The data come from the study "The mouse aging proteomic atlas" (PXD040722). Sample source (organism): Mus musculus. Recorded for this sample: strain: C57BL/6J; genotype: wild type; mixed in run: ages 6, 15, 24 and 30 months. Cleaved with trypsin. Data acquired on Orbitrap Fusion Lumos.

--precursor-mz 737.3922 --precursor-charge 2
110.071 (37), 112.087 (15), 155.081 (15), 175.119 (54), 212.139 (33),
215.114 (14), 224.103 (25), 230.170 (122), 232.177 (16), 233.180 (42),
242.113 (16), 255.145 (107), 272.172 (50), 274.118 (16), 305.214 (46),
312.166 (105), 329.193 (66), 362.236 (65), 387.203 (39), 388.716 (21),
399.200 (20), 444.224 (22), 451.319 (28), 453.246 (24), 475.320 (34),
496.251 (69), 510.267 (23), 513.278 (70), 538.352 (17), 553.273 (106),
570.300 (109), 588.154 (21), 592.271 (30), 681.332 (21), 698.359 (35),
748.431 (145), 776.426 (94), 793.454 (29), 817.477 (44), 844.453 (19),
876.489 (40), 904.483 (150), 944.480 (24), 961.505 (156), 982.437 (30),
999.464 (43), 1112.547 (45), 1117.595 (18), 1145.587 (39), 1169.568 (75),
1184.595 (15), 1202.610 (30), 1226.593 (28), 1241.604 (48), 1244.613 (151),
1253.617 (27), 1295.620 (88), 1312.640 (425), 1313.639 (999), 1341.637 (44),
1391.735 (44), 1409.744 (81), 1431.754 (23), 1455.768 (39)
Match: (+304.21)-GLD(-18.01)GFQGPSGPR 0.85
Mods: a TMTpro tag on the N-terminus and dehydration on D3
Molecular formula: C59[13C]7H101N17[15N]2O19
Calculated mass: 1472.7697 Da
Explained intensity: 41%
Bonds covered: 8 of 11
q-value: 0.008
Protein's organism: Mus musculus
Measured neutral mass: 1472.770 Da
Stretches of unproven order: D3-F5, P8-S9
Peaks accounted for:
110.071 (37) <?>, 112.087 (15) <immonium R-NH3>, 155.081 (15) <?>, 175.119 (54) <y1>, 212.139 (33) <?>,
215.114 (14) <?>, 224.103 (25) <internal GPS-H2O>, 230.170 (122) <?>, 232.177 (16) <?>, 233.180 (42) <?>,
242.113 (16) <internal GPS>, 255.145 (107) <y2-NH3>, 272.172 (50) <y2>, 274.118 (16) <?>, 305.214 (46) <whole tag>,
312.166 (105) <y3-NH3>, 329.193 (66) <y3>, 362.236 (65) <b1>, 387.203 (39) <?>, 388.716 (21) <?>,
399.200 (20) <y4-NH3>, 444.224 (22) <?>, 451.319 (28) <?>, 453.246 (24) <?>, 475.320 (34) <b2>,
496.251 (69) <y5-NH3>, 510.267 (23) <?>, 513.278 (70) <y5>, 538.352 (17) <?>, 553.273 (106) <y6-NH3>,
570.300 (109) <y6>, 588.154 (21) <?>, 592.271 (30) <?>, 681.332 (21) <y7-NH3>, 698.359 (35) <y7>,
748.431 (145) <a5>, 776.426 (94) <b5>, 793.454 (29) <?>, 817.477 (44) <?>, 844.453 (19) <?>,
876.489 (40) <a6>, 904.483 (150) <b6>, 944.480 (24) <b7-NH3>, 961.505 (156) <b7>, 982.437 (30) <y10-NH3>,
999.464 (43) <y10>, 1112.547 (45) <y11>, 1117.595 (18) <a9>, 1145.587 (39) <b9>, 1169.568 (75) <?>,
1184.595 (15) <b10-H2O>, 1202.610 (30) <b10>, 1226.593 (28) <?>, 1241.604 (48) <?>, 1244.613 (151) <?>,
1253.617 (27) <?>, 1295.620 (88) <?>, 1312.640 (425) <?>, 1313.639 (999) <?>, 1341.637 (44) <?>,
1391.735 (44) <?>, 1409.744 (81) <?>, 1431.754 (23) <?>, 1455.768 (39) <?>